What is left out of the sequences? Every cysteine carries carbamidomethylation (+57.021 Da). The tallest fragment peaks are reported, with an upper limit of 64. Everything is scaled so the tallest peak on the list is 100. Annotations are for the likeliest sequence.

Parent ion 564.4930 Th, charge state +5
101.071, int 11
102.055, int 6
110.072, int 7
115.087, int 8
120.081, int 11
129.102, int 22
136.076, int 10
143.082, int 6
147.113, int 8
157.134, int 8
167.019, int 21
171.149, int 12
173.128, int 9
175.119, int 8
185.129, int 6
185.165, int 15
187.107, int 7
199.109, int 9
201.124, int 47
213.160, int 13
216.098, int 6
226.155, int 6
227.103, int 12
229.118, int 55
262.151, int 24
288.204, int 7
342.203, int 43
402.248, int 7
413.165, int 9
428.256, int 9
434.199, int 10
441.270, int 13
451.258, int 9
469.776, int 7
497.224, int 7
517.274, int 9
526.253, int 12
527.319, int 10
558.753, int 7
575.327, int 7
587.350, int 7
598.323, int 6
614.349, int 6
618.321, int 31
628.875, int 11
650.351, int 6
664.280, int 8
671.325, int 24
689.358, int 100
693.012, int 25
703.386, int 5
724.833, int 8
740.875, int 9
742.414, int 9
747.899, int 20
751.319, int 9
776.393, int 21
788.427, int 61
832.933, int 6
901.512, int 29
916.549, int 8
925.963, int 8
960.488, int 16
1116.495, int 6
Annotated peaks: 101.071 (Q immonium), 102.055 (E immonium), 110.072 (H immonium), 175.119 (y1), 262.151 (y2), 413.165 (int(PEAD)), 428.256 (b4), 434.199 (y4), 526.253 (int(PEADL)), 527.319 (b5), 558.753 (y10(2+)), 614.349 (b6), 671.325 (y12(2+)), 693.012 (y19(3+)), 742.414 (b7), 751.319 (y7), 776.393 (y14(2+)), 832.933 (y15(2+)), 925.963 (y17(2+)), 1116.495 (y10)
Call: AKVEVSQPEADLPLPKHDLSTEGDSR
Reliability: 0.99
Calculated monoisotopic mass: 2817.4145 Da
Explained intensity: 24%
Bond coverage: 13 of 25
Taxon: Homo sapiens
Observed mass: 2817.429 Da

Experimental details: Sample organism: Homo sapiens. Sample details: strain: HCC1143; material: cells; extract: HLA class I bound peptides (immunoprecipitation); method: Q Exactive. Peptides were fragmented with HCD.